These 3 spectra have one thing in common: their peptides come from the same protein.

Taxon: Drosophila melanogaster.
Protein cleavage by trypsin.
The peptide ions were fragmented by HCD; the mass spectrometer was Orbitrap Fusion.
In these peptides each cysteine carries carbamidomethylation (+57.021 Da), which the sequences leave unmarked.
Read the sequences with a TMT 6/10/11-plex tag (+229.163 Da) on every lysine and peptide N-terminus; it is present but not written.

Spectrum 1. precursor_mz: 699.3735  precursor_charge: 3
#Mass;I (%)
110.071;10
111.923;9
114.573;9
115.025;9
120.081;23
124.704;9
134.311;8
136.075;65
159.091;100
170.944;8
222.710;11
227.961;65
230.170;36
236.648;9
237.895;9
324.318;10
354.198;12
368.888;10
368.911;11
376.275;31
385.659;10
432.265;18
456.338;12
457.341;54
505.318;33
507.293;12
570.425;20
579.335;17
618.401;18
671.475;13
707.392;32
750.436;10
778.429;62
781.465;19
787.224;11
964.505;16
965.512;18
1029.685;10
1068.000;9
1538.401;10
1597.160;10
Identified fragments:
imm F: 120.081
imm Y: 136.075
imm W: 159.091
cleaved tag: 230.170
y1: 376.275
b2: 432.265
y2: 505.318
b3: 579.335
y3: 618.401
b4: 707.392
a5: 750.436
b5: 778.429
y4: 781.465
b6: 964.505
b6 iso1: 965.512
Rank 1: TTFQAWYSTYLEK
Match confidence: confident, 99%

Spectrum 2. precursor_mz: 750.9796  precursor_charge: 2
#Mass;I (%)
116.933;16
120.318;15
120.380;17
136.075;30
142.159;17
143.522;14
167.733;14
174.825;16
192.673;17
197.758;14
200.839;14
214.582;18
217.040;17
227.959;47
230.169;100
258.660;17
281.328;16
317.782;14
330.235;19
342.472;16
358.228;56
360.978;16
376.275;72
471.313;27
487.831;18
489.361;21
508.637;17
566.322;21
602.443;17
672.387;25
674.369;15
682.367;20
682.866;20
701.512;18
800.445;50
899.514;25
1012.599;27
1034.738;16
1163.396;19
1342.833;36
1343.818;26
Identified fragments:
cleaved tag: 230.169
a1: 330.235
b1: 358.228
y1: 376.275
b2: 471.313
y2: 489.361
y3: 602.443
b4: 672.387
y4: 701.512
b5: 800.445
b6: 899.514
b7: 1012.599
Rank 1: QLNSQVLLK
Match confidence: confident, 99%

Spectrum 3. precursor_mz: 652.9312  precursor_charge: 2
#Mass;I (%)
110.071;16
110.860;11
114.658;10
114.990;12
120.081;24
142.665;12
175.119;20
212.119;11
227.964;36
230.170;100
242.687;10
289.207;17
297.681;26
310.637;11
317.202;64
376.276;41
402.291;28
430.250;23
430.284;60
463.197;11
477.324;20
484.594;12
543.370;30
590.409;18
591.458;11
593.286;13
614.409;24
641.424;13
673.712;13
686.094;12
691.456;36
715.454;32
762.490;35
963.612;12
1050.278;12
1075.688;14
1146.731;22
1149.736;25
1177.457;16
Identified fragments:
cleaved tag: 230.170
a1: 289.207
b1: 317.202
y1: 376.276
a2: 402.291
b2: 430.284
y2: 477.324
b3: 543.370
y3: 590.409
b4: 614.409
y4: 691.456
b5: 715.454
y5: 762.490
Rank 1: SLLATLTK
Match confidence: confident, 99%

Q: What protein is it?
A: HEAT repeat-containing protein 1 homolog (Heatr1, Q9VM75).